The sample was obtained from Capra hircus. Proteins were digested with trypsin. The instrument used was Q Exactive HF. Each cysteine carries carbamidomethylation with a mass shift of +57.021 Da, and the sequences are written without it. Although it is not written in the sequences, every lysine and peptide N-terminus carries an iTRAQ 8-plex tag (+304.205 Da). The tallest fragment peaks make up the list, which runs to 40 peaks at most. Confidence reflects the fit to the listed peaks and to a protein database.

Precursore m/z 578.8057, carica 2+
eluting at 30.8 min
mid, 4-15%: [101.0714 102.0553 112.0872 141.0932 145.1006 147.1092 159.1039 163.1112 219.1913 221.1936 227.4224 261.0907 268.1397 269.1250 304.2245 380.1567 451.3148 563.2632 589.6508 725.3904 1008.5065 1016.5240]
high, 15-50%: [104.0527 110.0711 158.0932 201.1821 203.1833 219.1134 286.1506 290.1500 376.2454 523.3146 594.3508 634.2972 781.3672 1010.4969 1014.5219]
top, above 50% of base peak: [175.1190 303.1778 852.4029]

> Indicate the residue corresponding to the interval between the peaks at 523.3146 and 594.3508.
That is a gap of 71.0362, so it matches alanine (A) (residue mass 71.0371).

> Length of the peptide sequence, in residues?
Residue count: 7.

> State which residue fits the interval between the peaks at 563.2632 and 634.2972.
The observed gap, 71.0340, agrees with the residue mass of alanine (A), 71.0371.

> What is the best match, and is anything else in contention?
AFAMEQR (high)

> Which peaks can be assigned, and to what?
175.12 -> y1+, 303.18 -> y2+, 563.26 -> y4+, 634.30 -> y5+, 781.37 -> y6+, 376.25 -> b1+, 523.31 -> b2+, 594.35 -> b3+, 725.39 -> b4+, 158.09 -> y1-NH3+, 286.15 -> y2-NH3+, 219.11 -> internal FA, 261.09 -> internal ME, 101.07 -> Q immonium, 102.06 -> E immonium, 104.05 -> M immonium, 112.09 -> R-NH3 immonium

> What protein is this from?
Mitochondrial potassium channel ATP-binding subunit (ABCB8, A0A452FTM6), residues 329 to 335; the same sequence is also encoded elsewhere (other genes: 1).